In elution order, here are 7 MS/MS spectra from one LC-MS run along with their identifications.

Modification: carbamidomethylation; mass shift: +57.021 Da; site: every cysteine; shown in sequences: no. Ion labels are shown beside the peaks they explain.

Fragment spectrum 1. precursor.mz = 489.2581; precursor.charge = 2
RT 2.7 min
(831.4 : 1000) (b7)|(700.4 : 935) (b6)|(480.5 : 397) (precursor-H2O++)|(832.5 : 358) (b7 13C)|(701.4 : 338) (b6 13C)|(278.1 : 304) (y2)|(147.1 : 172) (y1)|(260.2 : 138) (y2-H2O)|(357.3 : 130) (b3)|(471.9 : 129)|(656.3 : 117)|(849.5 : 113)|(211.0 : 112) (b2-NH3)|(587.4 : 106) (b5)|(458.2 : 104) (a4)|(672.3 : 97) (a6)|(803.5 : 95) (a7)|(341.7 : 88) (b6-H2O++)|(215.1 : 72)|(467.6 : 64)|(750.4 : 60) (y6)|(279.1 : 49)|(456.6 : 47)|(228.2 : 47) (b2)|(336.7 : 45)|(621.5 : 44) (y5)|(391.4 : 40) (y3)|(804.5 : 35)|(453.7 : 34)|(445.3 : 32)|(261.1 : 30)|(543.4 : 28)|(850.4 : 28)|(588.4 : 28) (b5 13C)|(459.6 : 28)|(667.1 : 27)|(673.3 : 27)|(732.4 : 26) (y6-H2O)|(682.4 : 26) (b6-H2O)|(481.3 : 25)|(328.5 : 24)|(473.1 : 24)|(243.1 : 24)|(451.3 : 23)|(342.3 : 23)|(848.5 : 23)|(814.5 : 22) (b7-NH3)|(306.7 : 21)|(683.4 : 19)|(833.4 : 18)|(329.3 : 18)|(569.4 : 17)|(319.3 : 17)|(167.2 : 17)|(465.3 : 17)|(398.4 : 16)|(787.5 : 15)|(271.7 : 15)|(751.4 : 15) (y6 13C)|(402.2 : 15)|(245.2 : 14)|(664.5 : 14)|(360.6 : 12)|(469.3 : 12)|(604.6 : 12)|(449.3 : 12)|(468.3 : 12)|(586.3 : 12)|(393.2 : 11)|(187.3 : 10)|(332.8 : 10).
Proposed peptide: AREETLMK
P(correct): 0.99
Formula: C40H72N12O14S
Calculated monoisotopic mass: 976.5012 Da
Source protein: Large ribosomal subunit protein uL29m (Tb09.160.5240, Q38EM7)
Position in protein: 379-386

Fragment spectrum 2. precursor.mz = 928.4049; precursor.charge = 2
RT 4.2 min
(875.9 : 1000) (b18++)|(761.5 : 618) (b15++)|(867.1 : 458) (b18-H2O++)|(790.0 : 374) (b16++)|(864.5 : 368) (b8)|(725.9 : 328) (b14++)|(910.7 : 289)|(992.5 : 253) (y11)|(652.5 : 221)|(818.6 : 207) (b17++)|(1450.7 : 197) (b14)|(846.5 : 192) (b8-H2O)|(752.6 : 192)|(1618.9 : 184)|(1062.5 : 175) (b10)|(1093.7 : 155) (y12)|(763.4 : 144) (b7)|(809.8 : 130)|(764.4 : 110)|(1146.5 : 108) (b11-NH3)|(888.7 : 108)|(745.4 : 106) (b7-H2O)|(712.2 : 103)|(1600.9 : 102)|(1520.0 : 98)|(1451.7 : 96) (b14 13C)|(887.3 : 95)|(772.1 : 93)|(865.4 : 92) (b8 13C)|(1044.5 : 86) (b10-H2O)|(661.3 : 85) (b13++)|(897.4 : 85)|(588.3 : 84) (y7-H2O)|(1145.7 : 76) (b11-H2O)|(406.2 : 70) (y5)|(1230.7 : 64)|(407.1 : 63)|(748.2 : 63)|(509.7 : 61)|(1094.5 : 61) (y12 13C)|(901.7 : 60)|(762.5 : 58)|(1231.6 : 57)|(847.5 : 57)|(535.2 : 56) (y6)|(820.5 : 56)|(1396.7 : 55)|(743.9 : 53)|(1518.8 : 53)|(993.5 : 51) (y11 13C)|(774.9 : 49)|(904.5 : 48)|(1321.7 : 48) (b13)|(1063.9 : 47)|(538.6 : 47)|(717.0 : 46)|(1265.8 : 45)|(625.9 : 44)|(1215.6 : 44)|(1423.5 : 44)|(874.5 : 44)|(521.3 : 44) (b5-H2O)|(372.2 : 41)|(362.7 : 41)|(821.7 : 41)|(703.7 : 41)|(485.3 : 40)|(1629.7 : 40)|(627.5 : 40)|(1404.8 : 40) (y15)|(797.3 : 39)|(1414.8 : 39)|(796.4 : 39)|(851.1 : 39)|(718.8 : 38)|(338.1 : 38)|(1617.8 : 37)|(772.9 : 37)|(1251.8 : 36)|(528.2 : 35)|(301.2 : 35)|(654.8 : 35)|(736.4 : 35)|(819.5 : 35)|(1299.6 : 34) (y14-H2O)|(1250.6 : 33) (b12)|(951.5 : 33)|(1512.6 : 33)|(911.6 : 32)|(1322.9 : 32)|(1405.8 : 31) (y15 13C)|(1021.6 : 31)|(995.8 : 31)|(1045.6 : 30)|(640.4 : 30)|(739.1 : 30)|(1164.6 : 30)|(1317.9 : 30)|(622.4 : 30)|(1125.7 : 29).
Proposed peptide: THVNSSHTPTTSAEAGGDS
P(correct): 0.99
Formula: C73H114N24O33
Calculated monoisotopic mass: 1854.7980 Da
Source protein: RNA editing associated helicase 2 (REH2, Q581T1)
Position in protein: 2149-2167

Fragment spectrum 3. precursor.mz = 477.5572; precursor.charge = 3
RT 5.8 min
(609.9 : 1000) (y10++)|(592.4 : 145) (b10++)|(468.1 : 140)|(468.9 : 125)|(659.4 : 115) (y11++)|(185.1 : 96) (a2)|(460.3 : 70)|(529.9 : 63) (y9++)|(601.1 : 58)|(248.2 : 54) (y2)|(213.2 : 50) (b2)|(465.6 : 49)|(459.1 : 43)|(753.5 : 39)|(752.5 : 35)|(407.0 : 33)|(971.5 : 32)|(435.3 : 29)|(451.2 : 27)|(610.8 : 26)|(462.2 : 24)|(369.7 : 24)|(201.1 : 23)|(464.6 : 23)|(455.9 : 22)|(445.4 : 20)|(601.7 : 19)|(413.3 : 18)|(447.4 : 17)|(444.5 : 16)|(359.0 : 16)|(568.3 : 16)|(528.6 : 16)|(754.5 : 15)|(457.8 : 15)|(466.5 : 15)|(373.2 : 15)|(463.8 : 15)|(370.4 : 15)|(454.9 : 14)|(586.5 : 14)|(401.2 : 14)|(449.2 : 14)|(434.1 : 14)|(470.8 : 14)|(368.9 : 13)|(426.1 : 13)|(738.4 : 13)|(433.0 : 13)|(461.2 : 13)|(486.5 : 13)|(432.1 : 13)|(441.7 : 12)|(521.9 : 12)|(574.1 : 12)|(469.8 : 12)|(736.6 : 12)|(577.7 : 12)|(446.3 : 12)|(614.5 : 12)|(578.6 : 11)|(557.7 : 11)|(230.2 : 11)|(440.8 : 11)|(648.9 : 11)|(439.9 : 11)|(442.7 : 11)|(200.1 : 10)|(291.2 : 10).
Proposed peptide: LVCVQDESHDTK
P(correct): 0.90
Formula: C58H95N17O23S
Calculated monoisotopic mass: 1429.6507 Da
Source protein: cytochrome-b5 reductase (Tb07.13M20.760, Q57Y80)
Position in protein: 44-55

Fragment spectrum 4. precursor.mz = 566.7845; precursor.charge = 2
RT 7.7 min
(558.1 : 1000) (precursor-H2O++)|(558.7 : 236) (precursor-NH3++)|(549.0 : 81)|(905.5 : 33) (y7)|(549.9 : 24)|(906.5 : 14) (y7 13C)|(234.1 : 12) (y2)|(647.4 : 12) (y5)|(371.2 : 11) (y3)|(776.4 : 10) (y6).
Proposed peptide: QVEEYLHSK
P(correct): 0.99
Formula: C50H77N13O17
Calculated monoisotopic mass: 1131.5560 Da
Source protein: RESC1/2 CYTH-like domain-containing protein (Tb07.22O10.680, Q57XL7)
Position in protein: 89-97

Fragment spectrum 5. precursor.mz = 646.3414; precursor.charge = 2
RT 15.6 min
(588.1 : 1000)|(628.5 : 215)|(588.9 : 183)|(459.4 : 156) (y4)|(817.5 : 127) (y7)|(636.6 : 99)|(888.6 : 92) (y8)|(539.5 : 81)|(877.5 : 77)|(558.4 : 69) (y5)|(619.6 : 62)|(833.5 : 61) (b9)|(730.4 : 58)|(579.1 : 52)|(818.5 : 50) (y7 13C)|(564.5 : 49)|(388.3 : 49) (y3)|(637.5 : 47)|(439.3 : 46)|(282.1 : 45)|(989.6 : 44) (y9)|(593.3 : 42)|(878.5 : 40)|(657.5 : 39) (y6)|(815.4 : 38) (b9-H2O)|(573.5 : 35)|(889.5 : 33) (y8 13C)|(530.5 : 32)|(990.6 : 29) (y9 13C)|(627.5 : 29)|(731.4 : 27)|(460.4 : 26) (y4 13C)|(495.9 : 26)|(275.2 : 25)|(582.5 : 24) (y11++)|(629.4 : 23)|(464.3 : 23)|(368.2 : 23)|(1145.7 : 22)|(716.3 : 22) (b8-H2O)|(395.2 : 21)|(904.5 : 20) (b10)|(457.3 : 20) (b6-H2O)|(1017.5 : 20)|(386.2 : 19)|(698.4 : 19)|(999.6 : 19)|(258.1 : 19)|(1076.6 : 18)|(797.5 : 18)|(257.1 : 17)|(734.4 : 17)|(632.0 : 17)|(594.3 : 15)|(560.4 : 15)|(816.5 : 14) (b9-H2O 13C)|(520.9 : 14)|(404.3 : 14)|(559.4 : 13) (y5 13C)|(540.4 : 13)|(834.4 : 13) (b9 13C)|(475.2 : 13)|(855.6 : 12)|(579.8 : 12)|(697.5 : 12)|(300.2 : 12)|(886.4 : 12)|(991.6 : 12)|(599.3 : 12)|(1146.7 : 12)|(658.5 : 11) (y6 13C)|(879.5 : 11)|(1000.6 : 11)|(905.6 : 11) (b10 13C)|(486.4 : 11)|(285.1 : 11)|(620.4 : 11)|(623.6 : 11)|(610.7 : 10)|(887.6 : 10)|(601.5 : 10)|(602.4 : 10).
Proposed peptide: AGSSTACVVALQK
P(correct): 0.90
Formula: C53H94N16O19S
Calculated monoisotopic mass: 1290.6602 Da
Source protein: Protein phosphatase (Tb03.30P12.1240, Q57Z96)
Position in protein: 157-169

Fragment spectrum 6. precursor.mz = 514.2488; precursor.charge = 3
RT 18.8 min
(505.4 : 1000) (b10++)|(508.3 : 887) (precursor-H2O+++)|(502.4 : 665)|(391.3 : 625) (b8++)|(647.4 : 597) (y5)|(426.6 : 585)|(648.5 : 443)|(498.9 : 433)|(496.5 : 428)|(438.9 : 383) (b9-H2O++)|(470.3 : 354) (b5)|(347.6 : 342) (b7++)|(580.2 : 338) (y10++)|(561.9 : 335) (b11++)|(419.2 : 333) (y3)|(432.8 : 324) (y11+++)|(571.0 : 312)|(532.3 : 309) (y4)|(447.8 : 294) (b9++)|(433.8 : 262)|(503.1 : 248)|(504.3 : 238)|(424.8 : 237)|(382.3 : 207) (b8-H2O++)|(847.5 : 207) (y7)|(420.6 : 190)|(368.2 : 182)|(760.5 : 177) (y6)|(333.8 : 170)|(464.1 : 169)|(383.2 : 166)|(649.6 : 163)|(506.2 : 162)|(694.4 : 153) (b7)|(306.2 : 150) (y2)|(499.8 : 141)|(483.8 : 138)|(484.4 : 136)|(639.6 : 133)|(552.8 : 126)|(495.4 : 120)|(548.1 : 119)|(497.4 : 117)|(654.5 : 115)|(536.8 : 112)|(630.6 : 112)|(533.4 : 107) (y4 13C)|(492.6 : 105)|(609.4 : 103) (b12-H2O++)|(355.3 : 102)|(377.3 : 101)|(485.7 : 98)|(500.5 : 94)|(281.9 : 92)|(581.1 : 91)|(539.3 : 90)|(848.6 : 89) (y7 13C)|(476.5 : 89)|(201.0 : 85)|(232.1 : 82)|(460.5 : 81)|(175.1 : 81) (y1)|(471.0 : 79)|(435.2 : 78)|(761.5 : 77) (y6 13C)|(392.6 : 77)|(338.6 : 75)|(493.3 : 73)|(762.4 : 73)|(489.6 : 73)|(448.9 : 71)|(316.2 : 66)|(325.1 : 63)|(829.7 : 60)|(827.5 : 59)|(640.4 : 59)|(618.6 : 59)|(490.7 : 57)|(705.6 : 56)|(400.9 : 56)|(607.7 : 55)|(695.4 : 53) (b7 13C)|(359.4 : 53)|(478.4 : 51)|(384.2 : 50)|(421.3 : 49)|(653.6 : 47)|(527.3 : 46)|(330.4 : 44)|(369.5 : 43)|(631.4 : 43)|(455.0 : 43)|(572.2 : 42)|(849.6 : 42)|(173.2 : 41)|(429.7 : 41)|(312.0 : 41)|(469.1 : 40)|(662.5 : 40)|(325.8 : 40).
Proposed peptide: GGMHSSHSLDLIMR
P(correct): 0.99
Formula: C63H105N21O20S2
Calculated monoisotopic mass: 1539.7286 Da
Source protein: Uncharacterized protein (Tb07.21H15.390, Q57XS1)
Position in protein: 74-87

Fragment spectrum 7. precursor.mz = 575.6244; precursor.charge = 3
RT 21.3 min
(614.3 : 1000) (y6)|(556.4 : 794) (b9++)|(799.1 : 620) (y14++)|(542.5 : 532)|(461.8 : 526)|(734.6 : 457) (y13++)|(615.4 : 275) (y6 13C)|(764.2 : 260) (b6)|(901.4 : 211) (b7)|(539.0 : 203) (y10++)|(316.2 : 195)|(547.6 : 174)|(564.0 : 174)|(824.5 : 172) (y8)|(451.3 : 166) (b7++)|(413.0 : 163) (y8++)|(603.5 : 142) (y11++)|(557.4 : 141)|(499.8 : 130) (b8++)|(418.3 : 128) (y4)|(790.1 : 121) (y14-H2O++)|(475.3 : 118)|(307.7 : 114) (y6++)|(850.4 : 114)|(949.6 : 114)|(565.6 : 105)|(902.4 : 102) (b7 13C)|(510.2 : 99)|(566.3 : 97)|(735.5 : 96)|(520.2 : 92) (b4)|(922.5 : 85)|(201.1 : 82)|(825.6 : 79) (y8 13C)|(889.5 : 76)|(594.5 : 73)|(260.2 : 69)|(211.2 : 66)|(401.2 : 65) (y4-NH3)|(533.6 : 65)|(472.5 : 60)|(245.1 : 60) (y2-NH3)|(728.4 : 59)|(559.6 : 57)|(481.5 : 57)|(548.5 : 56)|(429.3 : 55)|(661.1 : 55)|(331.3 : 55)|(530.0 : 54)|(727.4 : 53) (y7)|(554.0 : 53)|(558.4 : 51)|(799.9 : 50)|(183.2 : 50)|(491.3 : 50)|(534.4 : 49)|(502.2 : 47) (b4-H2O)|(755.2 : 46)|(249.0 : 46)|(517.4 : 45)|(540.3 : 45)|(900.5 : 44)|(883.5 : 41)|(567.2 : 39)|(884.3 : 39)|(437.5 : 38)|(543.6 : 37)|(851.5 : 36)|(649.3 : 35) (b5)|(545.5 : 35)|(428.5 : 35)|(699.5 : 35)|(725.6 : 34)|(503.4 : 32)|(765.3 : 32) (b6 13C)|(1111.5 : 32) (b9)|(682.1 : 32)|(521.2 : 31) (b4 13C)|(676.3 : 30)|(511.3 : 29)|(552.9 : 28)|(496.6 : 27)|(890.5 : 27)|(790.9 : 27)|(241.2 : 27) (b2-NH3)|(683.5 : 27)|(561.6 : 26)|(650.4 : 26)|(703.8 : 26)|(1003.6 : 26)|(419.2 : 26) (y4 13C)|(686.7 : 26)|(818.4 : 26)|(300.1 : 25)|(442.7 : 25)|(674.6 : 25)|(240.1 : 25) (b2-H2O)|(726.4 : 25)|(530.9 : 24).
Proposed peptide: KEFDEDHPLPVVGSR
P(correct): 0.99
Formula: C76H117N21O25
Calculated monoisotopic mass: 1723.8529 Da
Source protein: Large ribosomal subunit protein uL15/eL18 domain-containing protein (Tb05.6E7.1030, Q57U68)
Position in protein: 55-69

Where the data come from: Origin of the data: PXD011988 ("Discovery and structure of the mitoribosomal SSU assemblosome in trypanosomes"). The sample originates from Trypanosoma brucei brucei TREU927. Experimental condition: strain: TREU927; material: affinity-purified mitoribosomal small subunit assembly intermediate. The digesting enzyme was trypsin. Instrument of acquisition: LTQ Orbitrap Elite. Fragment tolerance: 0.5 m/z.